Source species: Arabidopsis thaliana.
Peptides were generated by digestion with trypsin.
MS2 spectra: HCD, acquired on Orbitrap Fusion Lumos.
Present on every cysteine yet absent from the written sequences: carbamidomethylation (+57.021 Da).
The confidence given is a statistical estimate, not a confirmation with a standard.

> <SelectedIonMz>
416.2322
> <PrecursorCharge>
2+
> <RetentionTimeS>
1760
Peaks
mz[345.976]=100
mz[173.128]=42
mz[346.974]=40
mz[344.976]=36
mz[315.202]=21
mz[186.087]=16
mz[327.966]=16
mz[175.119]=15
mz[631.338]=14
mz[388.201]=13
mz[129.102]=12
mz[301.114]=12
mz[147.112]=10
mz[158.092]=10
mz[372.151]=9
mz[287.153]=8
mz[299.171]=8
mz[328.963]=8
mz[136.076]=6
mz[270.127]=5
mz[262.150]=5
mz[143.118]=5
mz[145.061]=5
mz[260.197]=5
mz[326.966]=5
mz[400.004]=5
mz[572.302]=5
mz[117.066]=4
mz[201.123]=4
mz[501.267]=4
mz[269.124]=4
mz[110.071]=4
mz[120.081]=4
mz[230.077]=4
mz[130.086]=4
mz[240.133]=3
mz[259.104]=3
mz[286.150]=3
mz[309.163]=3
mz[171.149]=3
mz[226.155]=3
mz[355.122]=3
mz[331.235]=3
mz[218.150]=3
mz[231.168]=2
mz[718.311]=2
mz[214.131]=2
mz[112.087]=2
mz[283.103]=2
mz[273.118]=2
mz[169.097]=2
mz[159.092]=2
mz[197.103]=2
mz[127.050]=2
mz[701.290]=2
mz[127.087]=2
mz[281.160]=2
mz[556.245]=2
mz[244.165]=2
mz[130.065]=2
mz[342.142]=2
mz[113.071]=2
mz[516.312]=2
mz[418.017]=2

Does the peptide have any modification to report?
Negative.

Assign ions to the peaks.
147.112: y1 +K, 260.197: y2 +L, 331.235: y3 +A, 516.312: y5 +NA, 631.338: y6 +D, 201.123: b2 +SL, 129.102: y1-H2O, 130.086: y1-NH3, 173.128: a2

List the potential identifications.
* SLDNAALK - 95%